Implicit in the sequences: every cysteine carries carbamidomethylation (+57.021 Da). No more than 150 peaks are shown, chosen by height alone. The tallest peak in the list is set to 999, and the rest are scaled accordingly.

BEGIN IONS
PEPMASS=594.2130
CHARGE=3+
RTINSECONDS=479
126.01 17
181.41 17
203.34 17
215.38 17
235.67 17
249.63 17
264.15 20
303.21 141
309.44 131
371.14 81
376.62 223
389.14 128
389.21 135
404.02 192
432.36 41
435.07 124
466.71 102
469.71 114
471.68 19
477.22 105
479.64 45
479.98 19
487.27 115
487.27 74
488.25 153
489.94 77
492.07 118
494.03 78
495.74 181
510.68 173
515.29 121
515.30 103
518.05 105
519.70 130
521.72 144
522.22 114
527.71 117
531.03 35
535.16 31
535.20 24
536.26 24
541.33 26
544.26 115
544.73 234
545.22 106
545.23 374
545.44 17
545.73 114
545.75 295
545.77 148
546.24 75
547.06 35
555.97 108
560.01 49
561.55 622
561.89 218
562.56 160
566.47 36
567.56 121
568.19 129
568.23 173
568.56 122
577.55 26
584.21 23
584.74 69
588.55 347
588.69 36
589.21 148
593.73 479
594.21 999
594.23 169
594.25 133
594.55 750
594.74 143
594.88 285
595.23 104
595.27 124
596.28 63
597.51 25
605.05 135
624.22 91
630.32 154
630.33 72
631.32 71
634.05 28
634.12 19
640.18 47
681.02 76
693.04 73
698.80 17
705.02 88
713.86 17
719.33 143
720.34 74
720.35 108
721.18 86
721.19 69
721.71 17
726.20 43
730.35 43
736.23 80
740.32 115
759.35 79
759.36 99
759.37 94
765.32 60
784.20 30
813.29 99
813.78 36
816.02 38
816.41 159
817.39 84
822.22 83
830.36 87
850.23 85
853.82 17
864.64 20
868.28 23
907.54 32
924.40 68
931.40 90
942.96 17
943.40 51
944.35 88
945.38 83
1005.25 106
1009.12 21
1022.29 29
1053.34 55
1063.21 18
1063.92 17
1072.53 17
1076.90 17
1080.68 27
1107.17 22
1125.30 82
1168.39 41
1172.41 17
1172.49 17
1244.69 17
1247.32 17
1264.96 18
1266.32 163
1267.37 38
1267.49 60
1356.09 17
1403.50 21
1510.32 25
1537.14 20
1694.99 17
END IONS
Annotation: no assignments
Candidate: no confident match
Neutral mass: 1779.617 Da

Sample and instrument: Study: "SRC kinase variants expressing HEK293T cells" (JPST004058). The analysed material came from Homo sapiens. Sample details: strain: HEK293T; material: cell lysate; extract: TiO2 phosphopeptide enrichment. Digestion was done with trypsin.